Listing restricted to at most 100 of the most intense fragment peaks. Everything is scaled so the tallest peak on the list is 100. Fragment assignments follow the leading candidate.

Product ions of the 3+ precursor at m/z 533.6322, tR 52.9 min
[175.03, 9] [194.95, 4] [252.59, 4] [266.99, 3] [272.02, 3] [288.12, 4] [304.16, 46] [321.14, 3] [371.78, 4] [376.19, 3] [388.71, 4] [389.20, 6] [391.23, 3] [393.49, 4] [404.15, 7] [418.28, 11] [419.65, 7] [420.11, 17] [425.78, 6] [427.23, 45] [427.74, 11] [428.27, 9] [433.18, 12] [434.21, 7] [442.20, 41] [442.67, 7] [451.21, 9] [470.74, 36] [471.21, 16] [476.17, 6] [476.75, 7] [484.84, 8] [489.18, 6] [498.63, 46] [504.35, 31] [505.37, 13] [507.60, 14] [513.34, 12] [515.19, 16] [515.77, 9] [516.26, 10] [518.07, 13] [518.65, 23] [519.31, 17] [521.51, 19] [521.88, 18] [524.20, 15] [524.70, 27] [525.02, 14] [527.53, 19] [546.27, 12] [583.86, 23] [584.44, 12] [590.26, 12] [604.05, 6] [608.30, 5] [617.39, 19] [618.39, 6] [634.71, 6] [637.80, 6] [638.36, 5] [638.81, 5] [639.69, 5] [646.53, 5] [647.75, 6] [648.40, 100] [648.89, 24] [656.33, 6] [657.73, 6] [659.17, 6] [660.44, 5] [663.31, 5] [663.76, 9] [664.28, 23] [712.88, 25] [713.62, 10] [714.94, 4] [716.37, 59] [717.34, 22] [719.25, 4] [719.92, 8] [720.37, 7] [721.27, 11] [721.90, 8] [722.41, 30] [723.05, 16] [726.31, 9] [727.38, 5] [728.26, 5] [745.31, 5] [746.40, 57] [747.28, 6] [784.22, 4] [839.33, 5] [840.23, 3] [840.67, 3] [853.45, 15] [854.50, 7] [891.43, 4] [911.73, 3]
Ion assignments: y1 (175.03), y2 (304.16), b1 (376.19), y7(2+) (427.23), y3 (433.18), b5(2+) (442.20), b6(2+) (470.74), b2 (504.35), b2 13C (505.37), b7(2+) (527.53), y4 (546.27), b8(2+) (583.86), b3 (617.39), b3 13C (618.39), b9(2+) (648.40), b10(2+) (712.88), y6 (716.37), y6 13C (717.34), b4 (746.40), b4 13C (747.28), y7 (853.45), y7 13C (854.50)
Candidate: [+304.2071]-AQIEHGLIEER, 0.99
Monoisotopic mass: 1597.8749 Da; Backbone bonds with an ion: 10 of 10; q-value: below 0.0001; From protein: Glycoamylase-like domain-containing protein (KY5_5195c, A0A291QFH8); Organism: Streptomyces formicae; Observed mass: 1597.875 Da; Order not shown by the fragments: none

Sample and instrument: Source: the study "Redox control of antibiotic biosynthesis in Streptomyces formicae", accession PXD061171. Taxon: Streptomyces formicae. The sample: material: whole-cell biomass; medium: SFM agar; time: 5 days growth. Enzymatic digestion was performed using trypsin. Spectra were recorded on Orbitrap Eclipse using CID fragmentation. Fragment tolerance: 0.5 m/z.